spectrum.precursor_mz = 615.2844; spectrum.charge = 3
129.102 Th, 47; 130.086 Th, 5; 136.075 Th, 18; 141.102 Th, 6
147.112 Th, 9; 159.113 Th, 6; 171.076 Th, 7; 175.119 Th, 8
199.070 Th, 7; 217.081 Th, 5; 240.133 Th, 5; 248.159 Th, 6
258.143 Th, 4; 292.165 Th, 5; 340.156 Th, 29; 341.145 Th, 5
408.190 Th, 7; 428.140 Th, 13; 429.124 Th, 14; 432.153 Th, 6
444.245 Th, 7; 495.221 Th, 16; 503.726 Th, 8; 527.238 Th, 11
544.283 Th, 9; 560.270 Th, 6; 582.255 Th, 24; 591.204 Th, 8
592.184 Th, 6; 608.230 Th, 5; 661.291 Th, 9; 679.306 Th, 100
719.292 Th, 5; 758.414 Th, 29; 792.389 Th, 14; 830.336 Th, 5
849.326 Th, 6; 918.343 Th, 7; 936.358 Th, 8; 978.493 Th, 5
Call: QSDDYKESVLPSSC(cam)TK (0.99)
Modifications: carbamidomethylation on C14
Calculated monoisotopic mass: 1842.8306 Da
Precursor mass error: +0.4 ppm
Explained intensity: 78%
Cleavages seen: 8 of 15
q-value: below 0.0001
Measured neutral mass: 1842.831 Da
Order not fixed by the main ion series: Q1-E7, S8-V9
Ion assignments:
679.306 y6
129.102 y1-H2O
340.156 y6²⁺
582.255 y5
136.075 imm. Y
495.221 y4
792.389 y7
429.124 b4-NH3
428.140 b4-H2O
661.291 y6-H2O
147.112 y1
936.358 b8-NH3
591.204 b5-H2O
408.190 y3
444.245 internal KESV
199.070 b2-NH3
849.326 b7-NH3
248.159 y2
432.153 internal PSSC(cam)
592.184 b5-NH3
240.133 internal KE-H2O
292.165 internal YK
130.086 y1-NH3
719.292 b6-H2O
217.081 internal ES
978.493 y9
258.143 internal KE

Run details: organism=Phaeodactylum tricornutum. Sample conditions: material: cells. The proteins had been digested by trypsin. MS/MS acquired on Q Exactive Plus.